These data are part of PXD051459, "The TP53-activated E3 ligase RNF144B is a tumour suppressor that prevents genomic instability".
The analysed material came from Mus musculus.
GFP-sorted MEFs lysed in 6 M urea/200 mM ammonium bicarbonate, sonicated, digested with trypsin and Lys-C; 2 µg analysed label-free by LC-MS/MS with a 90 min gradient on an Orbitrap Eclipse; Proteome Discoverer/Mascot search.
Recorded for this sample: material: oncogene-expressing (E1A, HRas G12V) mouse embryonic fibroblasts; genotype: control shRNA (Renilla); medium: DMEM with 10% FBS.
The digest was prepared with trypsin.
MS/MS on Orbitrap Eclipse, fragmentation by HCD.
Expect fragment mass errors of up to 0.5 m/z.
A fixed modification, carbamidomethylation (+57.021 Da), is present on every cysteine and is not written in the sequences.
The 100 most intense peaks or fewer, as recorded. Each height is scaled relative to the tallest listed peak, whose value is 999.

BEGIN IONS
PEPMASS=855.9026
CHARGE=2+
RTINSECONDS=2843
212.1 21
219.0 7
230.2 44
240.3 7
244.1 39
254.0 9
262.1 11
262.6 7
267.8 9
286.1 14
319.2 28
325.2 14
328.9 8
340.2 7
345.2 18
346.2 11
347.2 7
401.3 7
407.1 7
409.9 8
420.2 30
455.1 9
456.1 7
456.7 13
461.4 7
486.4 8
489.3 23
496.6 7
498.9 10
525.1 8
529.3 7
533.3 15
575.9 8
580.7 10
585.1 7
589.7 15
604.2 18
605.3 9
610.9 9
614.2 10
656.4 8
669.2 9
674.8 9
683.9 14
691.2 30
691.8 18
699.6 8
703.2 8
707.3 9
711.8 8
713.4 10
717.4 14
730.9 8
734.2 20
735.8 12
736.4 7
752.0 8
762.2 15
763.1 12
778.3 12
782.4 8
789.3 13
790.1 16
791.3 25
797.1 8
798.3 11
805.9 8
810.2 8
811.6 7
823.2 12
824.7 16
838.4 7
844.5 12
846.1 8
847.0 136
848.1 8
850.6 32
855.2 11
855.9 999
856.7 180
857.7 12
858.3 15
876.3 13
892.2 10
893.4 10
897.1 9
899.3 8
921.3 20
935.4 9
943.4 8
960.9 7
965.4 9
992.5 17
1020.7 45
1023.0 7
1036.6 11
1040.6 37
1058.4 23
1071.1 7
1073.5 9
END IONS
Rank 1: ERCPACFVGTITGDK
Reliability: high, 99%
PTMs: only the fixed ones | Chemical formula: C71H115N21O24S2 | Intensity explained: 16% | Backbone bonds with an ion: 9 of 14 | Protein: Phosphoribosylformylglycinamidine synthase (Pfas, Q5SUR0) | Protein's organism: Mus musculus | Precursor neutral mass: 1709.791 Da | Residues the ladder does not order: C3-A5, C6-F7, G9-T10, D14-K15
Fragment ions: 244.1 is y2-H2O+, 262.1 is y2+, 286.1 is b2+, 319.2 is y3+, 420.2 is y4+, 525.1 is b4-H2O+, 533.3 is y5+, 614.2 is b5+, 691.2 is y7+, 791.3 is y14++, 847.0 is p-H2O++, 921.3 is b7+, 1020.7 is b8+